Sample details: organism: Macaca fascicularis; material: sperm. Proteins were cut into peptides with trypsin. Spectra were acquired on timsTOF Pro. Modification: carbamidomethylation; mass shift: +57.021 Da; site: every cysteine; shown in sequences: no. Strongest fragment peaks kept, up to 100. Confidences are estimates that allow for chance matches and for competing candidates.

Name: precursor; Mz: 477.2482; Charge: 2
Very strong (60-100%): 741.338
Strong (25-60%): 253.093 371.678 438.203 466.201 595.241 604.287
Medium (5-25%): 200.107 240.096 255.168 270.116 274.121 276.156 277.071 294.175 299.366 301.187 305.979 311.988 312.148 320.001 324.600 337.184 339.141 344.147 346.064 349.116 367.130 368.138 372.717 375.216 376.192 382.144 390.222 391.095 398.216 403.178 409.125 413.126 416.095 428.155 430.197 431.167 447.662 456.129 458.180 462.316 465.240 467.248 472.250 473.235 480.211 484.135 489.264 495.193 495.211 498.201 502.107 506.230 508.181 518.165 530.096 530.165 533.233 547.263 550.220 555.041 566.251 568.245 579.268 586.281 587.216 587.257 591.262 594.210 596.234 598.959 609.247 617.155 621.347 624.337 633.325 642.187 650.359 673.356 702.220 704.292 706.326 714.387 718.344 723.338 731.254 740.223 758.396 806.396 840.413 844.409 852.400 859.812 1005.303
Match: LVHDNVEK
Assignment confidence: 99%
Modified residues: none; Chemical formula: C41H68N12O14; Calculated mass: 952.4978 Da; Backbone bonds with an ion: 6 of 7; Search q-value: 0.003; Observed mass: 952.482 Da; Residues whose order the peaks leave open: E7-K8
Assigned peaks:
mz,ion
276.156,y2
375.216,y3
465.240,b4
489.264,y4
586.281,y5-H2O
587.257,y5-NH3
604.287,y5
723.338,y6-H2O
741.338,y6
840.413,y7